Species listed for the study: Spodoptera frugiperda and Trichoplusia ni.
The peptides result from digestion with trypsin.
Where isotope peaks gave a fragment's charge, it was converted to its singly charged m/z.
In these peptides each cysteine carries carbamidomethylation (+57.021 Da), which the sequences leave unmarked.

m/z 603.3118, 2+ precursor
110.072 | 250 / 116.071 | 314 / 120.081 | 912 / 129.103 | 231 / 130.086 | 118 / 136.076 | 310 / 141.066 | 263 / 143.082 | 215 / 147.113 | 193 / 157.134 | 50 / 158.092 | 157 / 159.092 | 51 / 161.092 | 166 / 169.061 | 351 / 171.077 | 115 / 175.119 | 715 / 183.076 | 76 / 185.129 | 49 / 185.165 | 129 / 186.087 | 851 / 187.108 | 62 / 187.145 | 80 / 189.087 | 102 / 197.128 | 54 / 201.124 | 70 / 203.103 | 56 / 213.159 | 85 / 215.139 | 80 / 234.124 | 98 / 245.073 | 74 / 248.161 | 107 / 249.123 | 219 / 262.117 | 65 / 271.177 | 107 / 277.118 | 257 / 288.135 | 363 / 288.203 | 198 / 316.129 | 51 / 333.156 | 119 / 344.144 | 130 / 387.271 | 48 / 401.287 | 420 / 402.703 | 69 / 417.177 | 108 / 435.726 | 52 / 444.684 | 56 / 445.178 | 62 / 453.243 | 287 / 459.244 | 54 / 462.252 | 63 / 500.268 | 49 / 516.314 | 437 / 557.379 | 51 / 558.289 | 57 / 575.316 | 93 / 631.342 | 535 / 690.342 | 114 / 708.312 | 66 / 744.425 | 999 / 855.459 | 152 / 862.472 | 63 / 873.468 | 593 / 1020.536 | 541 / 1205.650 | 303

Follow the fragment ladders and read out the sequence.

Precursor at m/z 603.3118 and 2+, hence neutral mass 1204.609 Da.

Starting from water plus a proton (19.018), the y series reads from the C-terminus:
y1 175.119: +156.101 = R
y2 288.203: +113.084 = L/I
y3 401.287: +113.084 = L/I
y4 516.314: +115.027 = D
y5 631.342: +115.028 = D
y6 744.425: +113.083 = L/I
y7 873.468: +129.043 = E
y8 1020.536: +147.068 = F
Going from the last y ion to the whole peptide (MH+): 185.08 = a gap, perhaps A + N, or G + Q

b-ion ladder, read starting at the N-terminus, from a single proton (1.007):
b2 186.087: +185.080 = a gap, perhaps A + N, or G + Q
b3 333.156: +147.069 = F

Partial sequence: {185.080}FELDDLLR. L = Leu or Ile.

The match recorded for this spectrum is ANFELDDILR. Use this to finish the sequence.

185.080 Da is AN, whose residues add up to 185.080.
Calculated mass 1204.609 Da; observed 1204.609 Da.

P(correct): 0.99
Annotation: immonium F = 120.081 | a2 = 158.092 | b2-NH3 = 169.061 | y1 = 175.119 | b2 = 186.087 | int NF-CO = 234.124 | int FE-CO = 249.123 | int NF = 262.117 | y2-NH3 = 271.177 | int FE = 277.118 | y2 = 288.203 | b3-NH3 = 316.129 | b3 = 333.156 | int LDD = 344.144 | y3 = 401.287 | y4 = 516.314 | y5 = 631.342 | y6 = 744.425 | y7-H2O = 855.459 | y7 = 873.468 | y8 = 1020.536